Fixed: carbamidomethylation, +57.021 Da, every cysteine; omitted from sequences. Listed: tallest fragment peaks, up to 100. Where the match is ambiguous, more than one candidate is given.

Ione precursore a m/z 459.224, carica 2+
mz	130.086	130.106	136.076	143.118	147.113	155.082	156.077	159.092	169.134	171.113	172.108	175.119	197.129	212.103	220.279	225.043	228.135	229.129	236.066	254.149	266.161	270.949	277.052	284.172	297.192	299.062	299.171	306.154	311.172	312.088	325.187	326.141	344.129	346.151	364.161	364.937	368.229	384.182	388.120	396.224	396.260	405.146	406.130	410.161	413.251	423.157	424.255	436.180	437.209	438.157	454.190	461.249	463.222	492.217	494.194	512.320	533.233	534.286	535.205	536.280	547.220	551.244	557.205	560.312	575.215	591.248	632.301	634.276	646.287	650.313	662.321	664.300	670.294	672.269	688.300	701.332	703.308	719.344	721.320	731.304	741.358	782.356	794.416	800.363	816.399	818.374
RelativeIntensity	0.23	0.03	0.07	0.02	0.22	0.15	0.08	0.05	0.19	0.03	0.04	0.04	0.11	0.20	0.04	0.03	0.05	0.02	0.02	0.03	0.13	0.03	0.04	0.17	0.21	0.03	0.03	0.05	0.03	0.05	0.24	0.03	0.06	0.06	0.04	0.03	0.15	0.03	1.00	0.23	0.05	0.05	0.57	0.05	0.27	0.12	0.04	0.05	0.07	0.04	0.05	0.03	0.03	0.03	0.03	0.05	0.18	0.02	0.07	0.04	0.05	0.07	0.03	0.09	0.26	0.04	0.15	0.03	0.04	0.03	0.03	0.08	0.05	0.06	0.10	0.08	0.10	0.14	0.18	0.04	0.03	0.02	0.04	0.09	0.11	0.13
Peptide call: VPGGLADHK plus an aluminium ion in place of three protons (+23.958 Da), site not determined (prob. 0.90)
Source protein: Decorin (DCN, O46542)
Position in protein: 285-293
Taxon: Equus caballus
Observed mass: 916.433 Da
Explained peaks:
y3-NH3 406.13
internal-PGGL 325.19
y1-NH3 130.09
internal-PGGLA 396.22
y1 147.11
internal-PGG 212.10
a2 169.13
y7 721.32
y2 284.17
y8 818.37
y2-H2O 266.16
y3 423.16
b2 197.13
y7-H2O 703.31
y8-H2O 800.36
y6 664.30
internal-PGGLAD[Cation:Al] 535.21
a5 396.26
y3-H2O 405.15
internal-GGL 228.14
b5 424.26
y6-H2O 646.29
y4 494.19
b7 634.28
internal-GGLA 299.17
b3 254.15
b4 311.17

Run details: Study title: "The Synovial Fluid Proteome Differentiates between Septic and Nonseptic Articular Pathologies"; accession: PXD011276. Source organism: Equus caballus. The study profiles the equine synovial fluid proteome to find protein markers that separate septic from non-septic joint disease, and osteoarthritis from osteochondrosis. Synovial fluid from clinically diagnosed horses and from healthy abattoir joints was compared by label-free quantitative proteomics. The runs here cover the healthy, osteoarthritis and osteochondrosis groups. Recorded for this sample: material: synovial fluid; health: healthy; collection: post mortem, abattoir; extract: ProteoMiner low-abundance protein enrichment, on-bead tryptic digest. The protein sample was treated with trypsin for digestion. The peptides were measured on Q Exactive.